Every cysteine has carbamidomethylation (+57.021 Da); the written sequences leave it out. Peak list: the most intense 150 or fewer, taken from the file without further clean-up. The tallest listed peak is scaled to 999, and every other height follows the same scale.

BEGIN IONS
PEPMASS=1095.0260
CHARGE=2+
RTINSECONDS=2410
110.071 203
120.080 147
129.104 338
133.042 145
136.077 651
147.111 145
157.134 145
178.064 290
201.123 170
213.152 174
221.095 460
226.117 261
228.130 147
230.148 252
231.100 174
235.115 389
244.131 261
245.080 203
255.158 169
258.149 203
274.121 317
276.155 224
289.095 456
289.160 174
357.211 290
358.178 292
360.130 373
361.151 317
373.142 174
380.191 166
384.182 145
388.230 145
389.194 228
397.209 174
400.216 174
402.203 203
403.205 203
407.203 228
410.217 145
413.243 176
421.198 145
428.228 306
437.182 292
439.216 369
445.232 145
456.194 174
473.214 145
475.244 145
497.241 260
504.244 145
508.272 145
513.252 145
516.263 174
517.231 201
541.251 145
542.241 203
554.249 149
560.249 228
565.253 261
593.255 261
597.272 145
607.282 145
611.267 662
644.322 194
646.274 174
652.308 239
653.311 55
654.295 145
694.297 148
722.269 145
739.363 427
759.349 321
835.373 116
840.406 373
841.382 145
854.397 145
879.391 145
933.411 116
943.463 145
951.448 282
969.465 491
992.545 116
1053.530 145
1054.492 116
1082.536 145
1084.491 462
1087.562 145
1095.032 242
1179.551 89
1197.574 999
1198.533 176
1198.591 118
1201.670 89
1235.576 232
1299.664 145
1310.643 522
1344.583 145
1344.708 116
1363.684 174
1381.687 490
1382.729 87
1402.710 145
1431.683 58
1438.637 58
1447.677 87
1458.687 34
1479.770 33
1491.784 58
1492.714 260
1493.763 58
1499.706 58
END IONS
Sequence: YGVSLCQAILDETKGDYEK (confidence 0.99)
Elemental formula: C95H149N23O34S
Precursor error: +0.8 ppm
Intensity explained: 39%
Bonds covered: 13 of 18
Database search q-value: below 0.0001
From protein: Annexin A1 (ANXA1, P51662)
Taxon: Oryctolagus cuniculus
Order taken from the database: Y1-G2, V3-Q7
Fragment assignments:
147.111 → y1
276.155 → y2
439.216 → y3
554.249 → y4
611.267 → y5
739.363 → y6
840.406 → y7
969.465 → y8
1084.491 → y9
1197.574 → y10
1310.643 → y11
1381.687 → y12
221.095 → b2
879.391 → b8
258.149 → y2-18
593.255 → y5-18
951.448 → y8-18
1179.551 → y10-18
1363.684 → y12-18
1492.714 → y13-17
1087.562 → b10-18
1095.032 → p^2
226.117 → int GVS-18
244.131 → int GVS
357.211 → int GVSL
473.214 → int LCQA
133.042 → imm(C(cam))
136.077 → imm(Y)

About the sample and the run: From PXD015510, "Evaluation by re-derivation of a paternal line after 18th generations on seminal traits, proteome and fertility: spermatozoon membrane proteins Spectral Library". organism=Oryctolagus cuniculus cuniculus. Pooled sperm membrane protein extracts resolved by 1D SDS-PAGE, 5 gel slices in-gel trypsin digested; nanoLC C18 30-min gradient on TripleTOF 5600, data-dependent acquisition for SWATH spectral library. Sample details: strain: paternal line R; material: spermatozoa. Digestion of the proteins employed trypsin. The mass spectrometer used for acquisition was TripleTOF 5600.